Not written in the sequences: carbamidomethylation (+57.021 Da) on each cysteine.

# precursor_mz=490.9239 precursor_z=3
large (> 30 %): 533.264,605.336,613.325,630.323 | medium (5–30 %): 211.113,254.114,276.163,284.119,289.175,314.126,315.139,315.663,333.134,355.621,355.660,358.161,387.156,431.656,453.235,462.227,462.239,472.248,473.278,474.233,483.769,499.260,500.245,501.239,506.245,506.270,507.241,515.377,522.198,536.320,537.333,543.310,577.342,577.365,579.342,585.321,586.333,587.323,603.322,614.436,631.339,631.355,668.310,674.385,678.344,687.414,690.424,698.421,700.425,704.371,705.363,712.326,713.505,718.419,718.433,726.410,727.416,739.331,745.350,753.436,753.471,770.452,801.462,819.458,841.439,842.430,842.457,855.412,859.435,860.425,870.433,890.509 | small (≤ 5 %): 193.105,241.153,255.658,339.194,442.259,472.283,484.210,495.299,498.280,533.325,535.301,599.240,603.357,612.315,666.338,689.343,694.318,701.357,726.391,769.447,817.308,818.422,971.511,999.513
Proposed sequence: DRDLLLDPAWEK
How sure: 99%
Precursor mass error: -1.1 ppm; Observed mass: 1469.750 Da; Peptide ends: one end was not made by the enzyme; Stretches of unproven order: D1-D3, W10-K12
Assigned peaks: y3 +WEK at 462.239, y4 +A at 533.264, y5 +P at 630.323, y5²⁺ at 315.663, y6 +D at 745.350, y8 +LL at 971.511, b3 +DRD at 387.156, b4 +L at 500.245, b5 +L at 613.325, b6 +L at 726.410, b7 +D at 841.439, y5-H2O at 612.315, a4 at 472.248

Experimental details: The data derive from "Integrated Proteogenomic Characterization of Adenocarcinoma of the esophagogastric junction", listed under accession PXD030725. Sample species: Homo sapiens. The sample: material: esophagogastric junction tissue. Enzyme: trypsin. Instrument of acquisition: autoflex.